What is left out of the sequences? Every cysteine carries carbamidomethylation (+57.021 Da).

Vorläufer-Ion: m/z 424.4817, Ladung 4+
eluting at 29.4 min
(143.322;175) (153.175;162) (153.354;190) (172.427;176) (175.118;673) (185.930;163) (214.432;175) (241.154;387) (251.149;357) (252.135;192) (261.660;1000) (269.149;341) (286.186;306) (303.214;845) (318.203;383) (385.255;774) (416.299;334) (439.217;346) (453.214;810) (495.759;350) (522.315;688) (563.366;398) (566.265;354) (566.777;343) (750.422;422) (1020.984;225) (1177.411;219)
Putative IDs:
1. [Delta:H(2)C(2)]-IENHRDNLNFLKR	80%
Neutral mass: 1693.898 Da
Marked peaks:
| m/z | ion |
|---|---|
| 175.118 | y1 |
| 241.154 | a2 |
| 269.149 | b2 |
| 286.186 | y2-17 |
| 303.214 | y2 |
| 416.299 | y3 |
| 453.214 | b7^2 |
| 563.366 | y4 |
| 566.777 | b9^2 |

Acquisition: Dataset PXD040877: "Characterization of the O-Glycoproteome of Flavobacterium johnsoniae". The biological source of the sample is Flavobacterium johnsoniae UW101. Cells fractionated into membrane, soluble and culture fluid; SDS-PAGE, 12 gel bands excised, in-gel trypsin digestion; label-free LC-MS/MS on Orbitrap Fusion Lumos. Conditions of this sample: strain: UW101; extract: SDS-PAGE gel bands, trypsin digest. The digesting enzyme was trypsin. Measured on Orbitrap Fusion Lumos.